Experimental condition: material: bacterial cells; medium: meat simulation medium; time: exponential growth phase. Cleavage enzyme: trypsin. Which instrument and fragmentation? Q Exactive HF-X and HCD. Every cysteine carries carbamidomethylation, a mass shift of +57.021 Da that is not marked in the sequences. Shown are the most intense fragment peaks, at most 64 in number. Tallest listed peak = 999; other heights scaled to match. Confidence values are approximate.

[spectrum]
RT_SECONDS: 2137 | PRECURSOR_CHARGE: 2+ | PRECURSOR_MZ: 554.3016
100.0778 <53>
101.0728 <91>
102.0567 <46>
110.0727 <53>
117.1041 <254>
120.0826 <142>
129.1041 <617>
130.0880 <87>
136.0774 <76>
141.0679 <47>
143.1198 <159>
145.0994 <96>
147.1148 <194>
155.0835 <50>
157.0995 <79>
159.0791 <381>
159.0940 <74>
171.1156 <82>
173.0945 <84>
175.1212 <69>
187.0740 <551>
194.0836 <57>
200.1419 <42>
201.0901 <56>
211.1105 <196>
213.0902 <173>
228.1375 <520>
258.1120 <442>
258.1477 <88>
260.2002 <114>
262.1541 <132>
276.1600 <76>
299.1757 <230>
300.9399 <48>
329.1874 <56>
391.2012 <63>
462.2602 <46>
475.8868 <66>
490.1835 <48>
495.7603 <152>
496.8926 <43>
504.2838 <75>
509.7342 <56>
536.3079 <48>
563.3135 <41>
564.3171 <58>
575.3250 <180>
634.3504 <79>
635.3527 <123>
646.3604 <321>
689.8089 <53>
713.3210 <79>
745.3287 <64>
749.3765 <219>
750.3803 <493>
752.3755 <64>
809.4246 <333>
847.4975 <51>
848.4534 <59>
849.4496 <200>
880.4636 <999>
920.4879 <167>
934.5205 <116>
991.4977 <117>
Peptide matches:
1. VQAYAAIESR (confidence 99%)
Chemical formula: C48H78N14O16; Precursor mass error: +15.0 ppm; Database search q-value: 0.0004; Residues whose order the peaks leave open: V1-Q2
Explained peaks: 101.0728 = Q immonium | 102.0567 = E immonium | 136.0774 = Y immonium | 175.1212 = y1 | 200.1419 = a2 | 211.1105 = b2-17 | 228.1375 = b2 | 262.1541 = y2 | 299.1757 = b3 | 391.2012 = y3 | 495.7603 = y9-18(2+) | 504.2838 = y4 | 575.3250 = y5 | 646.3604 = y6 | 809.4246 = y7 | 880.4636 = y8 | 991.4977 = y9-17